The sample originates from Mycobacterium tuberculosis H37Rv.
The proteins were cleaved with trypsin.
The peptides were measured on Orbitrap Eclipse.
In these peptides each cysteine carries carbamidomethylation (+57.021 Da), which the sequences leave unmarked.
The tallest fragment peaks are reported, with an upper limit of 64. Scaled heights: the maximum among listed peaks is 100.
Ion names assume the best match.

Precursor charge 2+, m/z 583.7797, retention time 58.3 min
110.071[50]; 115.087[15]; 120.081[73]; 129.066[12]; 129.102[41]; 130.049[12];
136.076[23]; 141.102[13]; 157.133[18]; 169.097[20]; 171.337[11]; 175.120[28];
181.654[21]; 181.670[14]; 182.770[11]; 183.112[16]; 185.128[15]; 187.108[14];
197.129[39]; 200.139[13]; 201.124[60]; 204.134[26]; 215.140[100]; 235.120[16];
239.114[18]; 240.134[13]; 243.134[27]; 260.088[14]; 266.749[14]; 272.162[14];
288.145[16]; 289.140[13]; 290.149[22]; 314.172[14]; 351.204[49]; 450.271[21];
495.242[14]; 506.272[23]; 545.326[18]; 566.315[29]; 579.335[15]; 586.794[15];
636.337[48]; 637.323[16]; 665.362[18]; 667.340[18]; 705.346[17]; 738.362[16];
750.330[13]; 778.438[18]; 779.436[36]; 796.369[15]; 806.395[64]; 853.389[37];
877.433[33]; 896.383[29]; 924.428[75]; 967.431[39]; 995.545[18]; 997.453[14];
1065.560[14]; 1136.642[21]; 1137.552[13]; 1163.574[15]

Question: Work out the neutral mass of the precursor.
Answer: The value is 1165.545 Da, the product of (m/z − 1.00728) and 2.

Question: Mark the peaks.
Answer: y2 +GK 204.13 | y3 +F 351.20 | y4 +V 450.27 | y6 +GE 636.34 | y7 +C 796.37 | y8 +G 853.39 | y9 +A 924.43 | b2 +EI 243.13 | b3 +A 314.17 | y1-H2O 129.10 | y2-NH3 187.11 | a2 215.14 | imm F 120.08

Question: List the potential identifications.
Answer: {"EIAGCGEVFGK": 0.99}